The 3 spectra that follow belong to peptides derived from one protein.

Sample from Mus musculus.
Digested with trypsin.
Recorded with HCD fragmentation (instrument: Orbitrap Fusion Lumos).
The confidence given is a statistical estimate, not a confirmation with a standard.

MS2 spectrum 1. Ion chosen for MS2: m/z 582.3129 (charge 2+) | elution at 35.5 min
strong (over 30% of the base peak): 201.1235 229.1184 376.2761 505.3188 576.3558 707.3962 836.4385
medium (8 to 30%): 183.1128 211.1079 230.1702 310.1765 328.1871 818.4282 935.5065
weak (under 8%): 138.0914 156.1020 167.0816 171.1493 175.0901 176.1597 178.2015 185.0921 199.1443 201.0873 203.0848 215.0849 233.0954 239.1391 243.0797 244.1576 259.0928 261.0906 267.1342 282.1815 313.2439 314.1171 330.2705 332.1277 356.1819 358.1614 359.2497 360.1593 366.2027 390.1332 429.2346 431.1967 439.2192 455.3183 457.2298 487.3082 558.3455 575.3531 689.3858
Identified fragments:
376.2761  y1
505.3188  y2
576.3558  y3
707.3962  y4
836.4385  y5
935.5065  y6
229.1184  b2
328.1871  b3
457.2298  b4
359.2497  y1-NH3
487.3082  y2-H2O
558.3455  y3-H2O
689.3858  y4-H2O
818.4282  y5-H2O
211.1079  b2-H2O
310.1765  b3-H2O
439.2192  b4-H2O
201.1235  a2
429.2346  a4
171.1493  internal VV-CO
175.0901  internal MA-CO
199.1443  internal VV
201.0873  internal AE
203.0848  internal MA
233.0954  internal EM-CO
243.0797  internal EM-H2O
261.0906  internal EM
314.1171  internal EMA-H2O
332.1277  internal EMA
360.1593  internal VEM
431.1967  internal VEMA
230.1702  intact tag
Likeliest peptide: EVVEMAEK(+229.16)
Reliability: very high
Not ruled out: n/a

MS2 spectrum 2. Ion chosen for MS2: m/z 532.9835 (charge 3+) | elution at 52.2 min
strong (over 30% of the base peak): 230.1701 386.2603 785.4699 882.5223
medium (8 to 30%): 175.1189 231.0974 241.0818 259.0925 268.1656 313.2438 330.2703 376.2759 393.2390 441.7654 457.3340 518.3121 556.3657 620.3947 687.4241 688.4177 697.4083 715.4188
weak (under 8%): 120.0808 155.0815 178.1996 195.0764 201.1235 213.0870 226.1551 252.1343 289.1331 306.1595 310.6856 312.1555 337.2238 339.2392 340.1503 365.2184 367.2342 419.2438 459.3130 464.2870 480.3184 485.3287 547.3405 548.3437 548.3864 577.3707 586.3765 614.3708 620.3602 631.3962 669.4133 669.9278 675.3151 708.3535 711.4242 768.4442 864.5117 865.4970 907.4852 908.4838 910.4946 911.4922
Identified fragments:
175.1189  y1
306.1595  y2
419.2438  y3
518.3121  y4
631.3962  y5
688.4177  y6
785.4699  y7
393.2390  y7^2
882.5223  y8
441.7654  y8^2
620.3947  y9^2
669.9278  y10^2
259.0925  b2
715.4188  b4
289.1331  y2-NH3
614.3708  y5-NH3
768.4442  y7-NH3
865.4970  y8-NH3
241.0818  b2-H2O
340.1503  b3-H2O
697.4083  b4-H2O
231.0974  a2
687.4241  a4
155.0815  internal PG
252.1343  internal PPG
268.1656  internal PGI
365.2184  internal PPGI
367.2342  internal PGIV
457.3340  internal VK(+229.16)
464.2870  internal PPGIV
480.3184  internal PGIVI
577.3707  internal PPGIVI
586.3765  internal EVK(+229.16)
230.1701  intact tag
Likeliest peptide: EEVK(+229.16)PPGIVIMR
Reliability: very high
Not ruled out: n/a

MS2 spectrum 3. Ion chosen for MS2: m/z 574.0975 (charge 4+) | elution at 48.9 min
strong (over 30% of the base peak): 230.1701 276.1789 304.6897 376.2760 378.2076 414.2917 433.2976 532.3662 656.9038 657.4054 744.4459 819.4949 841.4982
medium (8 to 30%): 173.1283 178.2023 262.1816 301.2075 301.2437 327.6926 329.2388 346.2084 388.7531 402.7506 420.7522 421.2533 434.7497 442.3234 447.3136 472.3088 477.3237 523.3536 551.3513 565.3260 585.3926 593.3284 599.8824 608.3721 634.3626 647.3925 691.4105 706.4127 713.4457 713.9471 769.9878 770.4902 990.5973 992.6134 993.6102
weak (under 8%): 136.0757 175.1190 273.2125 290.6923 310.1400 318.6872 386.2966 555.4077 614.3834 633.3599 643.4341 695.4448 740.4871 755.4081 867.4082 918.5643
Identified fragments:
376.2760  y1
433.2976  y2
532.3662  y3
647.3925  y4
744.4459  y5
841.4982  y6
421.2533  y6^2
599.8824  y7^2
656.9038  y8^2
713.4457  y9^2
769.9878  y10^2
301.2075  b1
414.2917  b2
551.3513  b3
276.1789  b3^2
608.3721  b4
304.6897  b4^2
755.4081  b5
378.2076  b5^2
434.7497  b6^2
691.4105  b5-CH4SO
273.2125  a1
386.2966  a2
523.3536  a3
310.1400  internal PPD
472.3088  internal NK(+229.16)
585.3926  internal INK(+229.16)
230.1701  intact tag
657.4054  y8^2+i
713.9471  y9^2+i
770.4902  y10^2+i
Likeliest peptide: (+229.16)-ALHGM(+15.99)LINK(+229.16)PPDVGK(+229.16)
Reliability: very high
Not ruled out: n/a

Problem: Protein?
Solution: Phytanoyl-CoA dioxygenase, peroxisomal (Phyh, O35386).

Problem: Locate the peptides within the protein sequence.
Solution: EEVKPPGIVIMR (91-102), ALHGMLINKPPDVGK (153-167), EVVEMAEK (303-310).

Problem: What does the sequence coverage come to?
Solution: The peptides cover 35 of the 338 residues, i.e. 10%.